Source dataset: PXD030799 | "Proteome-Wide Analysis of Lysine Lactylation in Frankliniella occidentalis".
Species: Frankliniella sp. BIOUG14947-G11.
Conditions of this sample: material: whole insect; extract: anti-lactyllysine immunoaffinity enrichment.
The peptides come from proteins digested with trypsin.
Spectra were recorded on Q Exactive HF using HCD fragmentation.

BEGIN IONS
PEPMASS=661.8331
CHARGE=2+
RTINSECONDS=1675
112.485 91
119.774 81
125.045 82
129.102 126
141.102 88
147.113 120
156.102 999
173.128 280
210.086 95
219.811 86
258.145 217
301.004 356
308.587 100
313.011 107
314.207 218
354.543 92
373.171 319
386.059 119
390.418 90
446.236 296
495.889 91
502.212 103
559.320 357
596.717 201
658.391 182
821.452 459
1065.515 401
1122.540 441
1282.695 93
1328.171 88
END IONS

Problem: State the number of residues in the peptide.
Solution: 11 residues long.

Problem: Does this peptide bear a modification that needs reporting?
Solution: Yes. What should be reported: lactylation on K1.

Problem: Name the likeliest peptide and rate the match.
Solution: K(lac)GDEYVINGQK
Reliability: probable

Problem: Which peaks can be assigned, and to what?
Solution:
129.102 y1-H2O
147.113 y1
173.128 a1
258.145 b2
373.171 b3
446.236 y4
502.212 b4
559.320 y5
658.391 y6
821.452 y7
1065.515 y9
1122.540 y10

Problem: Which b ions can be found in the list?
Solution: b2, b3 and b4.

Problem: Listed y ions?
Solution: y1, y4, y5, y6, y7, y9 and y10.

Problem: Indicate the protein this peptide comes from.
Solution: Medium-chain specific acyl-CoA dehydrogenase, mitochondrial (LOC113208598, A0A6J1SL22, Frankliniella occidentalis), residues 181 to 191.

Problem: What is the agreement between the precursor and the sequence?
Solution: We calculate m/z 661.8330, so the error is +0.2 ppm.